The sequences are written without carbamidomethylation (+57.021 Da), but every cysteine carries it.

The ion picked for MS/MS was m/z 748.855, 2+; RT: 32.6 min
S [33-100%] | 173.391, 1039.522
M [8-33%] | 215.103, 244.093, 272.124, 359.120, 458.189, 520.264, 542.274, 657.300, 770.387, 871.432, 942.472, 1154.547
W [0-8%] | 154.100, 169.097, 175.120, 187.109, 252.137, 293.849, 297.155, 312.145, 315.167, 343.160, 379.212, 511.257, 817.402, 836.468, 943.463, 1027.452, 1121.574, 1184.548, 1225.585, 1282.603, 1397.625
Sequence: VDGADPATLDYGFR - 0.99
PTMs: none | Calculated monoisotopic mass: 1495.6943 Da | Intensity explained: 80% | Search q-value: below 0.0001 | Source protein: Leucine--tRNA ligase (leuS, A0A0D8FV22) | Position in protein: 705-718 | Measured neutral mass: 1495.695 Da | Cleavage: one end was not made by the enzyme | Stretches of unproven order: G12-F13
Marked peaks: 175.12 (y(1)), 379.21 (y(3)), 542.27 (y(4)), 657.30 (y(5)), 770.39 (y(6)), 871.43 (y(7)), 942.47 (y(8)), 1039.52 (y(9)), 520.26 (y(9)++), 1154.55 (y(10)), 1225.59 (y(11)), 1282.60 (y(12)), 1397.63 (y(13)), 215.10 (b(2)), 272.12 (b(3)), 343.16 (b(4)), 458.19 (b(5)), 511.26 (y(9)-H2O++), 187.11 (a(2)), 315.17 (a(4)), 169.10 (int PA), 244.09 (int DGA), 359.12 (int DGAD)

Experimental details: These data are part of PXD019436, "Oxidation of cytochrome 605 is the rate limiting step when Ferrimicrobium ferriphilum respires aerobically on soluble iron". Sample source (organism): Ferrimicrobium acidiphilum DSM 19497. Experimental condition: run type: fraction series; strain: DSM 19497; material: cells; fraction: basic reverse phase fraction 07. Digestion enzyme: trypsin. Acquired on Orbitrap Fusion with HCD.